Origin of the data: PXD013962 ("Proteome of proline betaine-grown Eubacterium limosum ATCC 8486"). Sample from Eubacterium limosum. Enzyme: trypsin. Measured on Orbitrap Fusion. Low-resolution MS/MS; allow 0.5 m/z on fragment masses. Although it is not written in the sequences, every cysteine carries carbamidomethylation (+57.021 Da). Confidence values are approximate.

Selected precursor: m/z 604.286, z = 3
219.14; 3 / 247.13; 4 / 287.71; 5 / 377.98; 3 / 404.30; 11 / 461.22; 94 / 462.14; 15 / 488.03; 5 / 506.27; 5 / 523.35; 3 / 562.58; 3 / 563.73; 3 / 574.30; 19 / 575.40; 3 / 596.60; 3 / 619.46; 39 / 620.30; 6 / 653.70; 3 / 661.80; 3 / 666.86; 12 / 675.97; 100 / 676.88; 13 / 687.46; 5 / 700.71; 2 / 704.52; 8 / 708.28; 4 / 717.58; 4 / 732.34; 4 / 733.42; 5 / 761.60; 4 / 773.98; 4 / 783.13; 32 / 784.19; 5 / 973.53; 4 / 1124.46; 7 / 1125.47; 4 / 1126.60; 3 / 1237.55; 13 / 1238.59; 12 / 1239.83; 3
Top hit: DMMGAIFATDALLGNDR (99%)
Mods: none
Explained intensity: 86%
Cleavages seen: 10 of 16
Protein: Methylcorrinoid:tetrahydrofolate methyltransferase (mtqA, P0DX08)
Position in protein: 235-251
Organism: Eubacterium limosum
Neutral mass: 1809.836 Da
Interpreted peaks:
- 404.30: y3
- 461.22: y4
- 574.30: y5
- 287.71: y5^2
- 687.46: y6
- 488.03: y9^2
- 523.35: y10^2
- 717.58: y14^2
- 783.13: y15^2
- 247.13: b2
- 506.27: b5
- 1124.46: b11
- 1237.55: b12
- 619.46: b12^2
- 675.97: b13^2
- 704.52: b14^2
- 761.60: b15^2
- 773.98: y15-H2O^2
- 666.86: b13-H2O^2
- 219.14: a2
- 462.14: y4 M+1
- 575.40: y5 M+1
- 1125.47: b11 M+1
- 1238.59: b12 M+1